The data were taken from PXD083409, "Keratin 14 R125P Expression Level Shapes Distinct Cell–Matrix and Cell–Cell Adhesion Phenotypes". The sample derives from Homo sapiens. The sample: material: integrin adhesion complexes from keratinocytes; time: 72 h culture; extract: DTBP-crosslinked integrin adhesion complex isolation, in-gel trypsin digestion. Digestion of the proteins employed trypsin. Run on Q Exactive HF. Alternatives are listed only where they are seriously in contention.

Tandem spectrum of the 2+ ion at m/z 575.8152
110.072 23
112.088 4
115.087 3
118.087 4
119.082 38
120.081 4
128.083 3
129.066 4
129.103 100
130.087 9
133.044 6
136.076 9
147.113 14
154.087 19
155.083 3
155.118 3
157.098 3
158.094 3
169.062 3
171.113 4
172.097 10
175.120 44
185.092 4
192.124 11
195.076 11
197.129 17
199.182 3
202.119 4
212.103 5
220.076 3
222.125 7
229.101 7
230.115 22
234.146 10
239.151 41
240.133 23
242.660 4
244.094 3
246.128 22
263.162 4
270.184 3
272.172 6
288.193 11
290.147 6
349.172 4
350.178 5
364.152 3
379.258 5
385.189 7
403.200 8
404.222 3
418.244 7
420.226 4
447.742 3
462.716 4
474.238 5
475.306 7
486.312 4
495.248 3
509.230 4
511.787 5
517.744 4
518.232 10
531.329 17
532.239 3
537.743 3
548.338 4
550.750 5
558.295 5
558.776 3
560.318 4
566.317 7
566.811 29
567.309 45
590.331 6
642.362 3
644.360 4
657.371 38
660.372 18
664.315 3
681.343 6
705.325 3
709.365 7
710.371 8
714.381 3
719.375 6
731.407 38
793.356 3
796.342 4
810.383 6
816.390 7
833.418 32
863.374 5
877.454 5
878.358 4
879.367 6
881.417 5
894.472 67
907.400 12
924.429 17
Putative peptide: QKYAELKDR (0.99)
Modified residues: none | Elemental formula: C50H83N15O16 | Mass error: +1.4 ppm | Bonds covered: 8 of 8 | Protein match: Laminin subunit beta-3 (LAMB3, Q13751) | Species: Homo sapiens | Measured neutral mass: 1149.616 Da
Fragment assignments: immonium R-17 at 112.088, immonium Y at 136.076, y1-17 at 158.094, y1 at 175.120, b2-18 at 239.151, b2-17 at 240.133, y2 at 290.147, internal YAE at 364.152, b3-17 at 403.200, y3 at 418.244, b3 at 420.226, y7^2 at 447.742, b4-17 at 474.238, y8^2 at 511.787, y4 at 531.329, p-18^2 at 566.811, p-17^2 at 567.309, y5-18 at 642.362, y5 at 660.372, y6-17 at 714.381, y6 at 731.407, y7 at 894.472